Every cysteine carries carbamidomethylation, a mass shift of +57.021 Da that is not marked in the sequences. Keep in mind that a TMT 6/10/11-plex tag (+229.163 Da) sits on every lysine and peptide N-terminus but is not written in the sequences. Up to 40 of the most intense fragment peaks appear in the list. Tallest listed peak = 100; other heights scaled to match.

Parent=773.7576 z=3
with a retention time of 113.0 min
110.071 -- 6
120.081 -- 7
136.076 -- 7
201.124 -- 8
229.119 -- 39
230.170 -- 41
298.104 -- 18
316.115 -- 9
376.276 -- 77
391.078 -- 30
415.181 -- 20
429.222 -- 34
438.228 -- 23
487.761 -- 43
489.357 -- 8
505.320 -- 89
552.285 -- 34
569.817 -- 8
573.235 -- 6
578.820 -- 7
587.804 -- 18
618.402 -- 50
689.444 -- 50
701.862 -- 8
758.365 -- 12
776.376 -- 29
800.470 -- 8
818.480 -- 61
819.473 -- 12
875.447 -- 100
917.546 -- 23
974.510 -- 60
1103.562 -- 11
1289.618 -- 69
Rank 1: GLCESVVEADLVEALEK
Reliability: 99%
PTMs: only the fixed ones | Theoretical neutral mass: 2318.2445 Da | Backbone bonds with an ion: 11 of 16 | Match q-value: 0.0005 | Taxon: Mus musculus
What each peak is:
110.071 -- 6 none
120.081 -- 7 none
136.076 -- 7 none
201.124 -- 8 int VE-CO
229.119 -- 39 int VE
230.170 -- 41 cleaved tag
298.104 -- 18 int EAD-H2O
316.115 -- 9 int EAD
376.276 -- 77 y1
391.078 -- 30 none
415.181 -- 20 int VEAD
429.222 -- 34 none
438.228 -- 23 none
487.761 -- 43 none
489.357 -- 8 none
505.320 -- 89 y2
552.285 -- 34 none
569.817 -- 8 none
573.235 -- 6 none
578.820 -- 7 none
587.804 -- 18 none
618.402 -- 50 y3
689.444 -- 50 y4
701.862 -- 8 none
758.365 -- 12 b5-H2O
776.376 -- 29 b5
800.470 -- 8 y5-H2O
818.480 -- 61 y5
819.473 -- 12 none
875.447 -- 100 b6
917.546 -- 23 y6
974.510 -- 60 b7
1103.562 -- 11 b8
1289.618 -- 69 b10

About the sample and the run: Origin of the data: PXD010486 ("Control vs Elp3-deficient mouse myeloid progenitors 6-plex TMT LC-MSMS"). The sample originates from Mus musculus. Experimental condition: material: bone marrow myeloid progenitor cells (Lineage- Sca1- Kit+); genotypes mixed: control (Elp3 floxed) and Elp3-deficient (Elp3 floxed vav-iCre), 3 each. The proteins had been digested by trypsin. The mass spectrometer was Q Exactive.